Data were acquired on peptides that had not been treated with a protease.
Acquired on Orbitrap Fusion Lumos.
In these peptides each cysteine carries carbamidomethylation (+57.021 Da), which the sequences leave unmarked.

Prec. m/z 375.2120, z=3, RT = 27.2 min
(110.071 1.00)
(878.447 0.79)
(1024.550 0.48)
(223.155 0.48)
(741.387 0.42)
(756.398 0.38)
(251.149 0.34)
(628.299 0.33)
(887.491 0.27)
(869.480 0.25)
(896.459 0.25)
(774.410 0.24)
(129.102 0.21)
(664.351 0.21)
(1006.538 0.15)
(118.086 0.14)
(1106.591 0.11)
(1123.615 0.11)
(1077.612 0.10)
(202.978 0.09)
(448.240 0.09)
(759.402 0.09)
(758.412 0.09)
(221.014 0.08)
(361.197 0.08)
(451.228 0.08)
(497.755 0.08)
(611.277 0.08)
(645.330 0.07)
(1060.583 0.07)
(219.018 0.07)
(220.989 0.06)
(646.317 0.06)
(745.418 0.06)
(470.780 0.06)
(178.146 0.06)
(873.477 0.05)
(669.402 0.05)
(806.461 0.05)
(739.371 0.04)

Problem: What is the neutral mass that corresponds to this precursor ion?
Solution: 1122.614 Da, i.e. (m/z − 1.00728) × 3.

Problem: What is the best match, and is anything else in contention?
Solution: {"HLQERVDKV": "99%"}

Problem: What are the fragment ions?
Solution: y(1) = 118.086 | y(6) = 745.418 | y(7) = 873.477 | b(2) = 251.149 | b(5) = 664.351 | b(7) = 878.447 | b(8) = 1006.538 | b(3)-H2O = 361.197 | a(2) = 223.155 | precursor = 1123.615 | imm H = 110.071

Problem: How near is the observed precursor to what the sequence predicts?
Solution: Theory gives m/z 375.2121; the error is then -0.3 ppm.

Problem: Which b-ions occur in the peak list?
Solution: b2, b5, b7 and b8.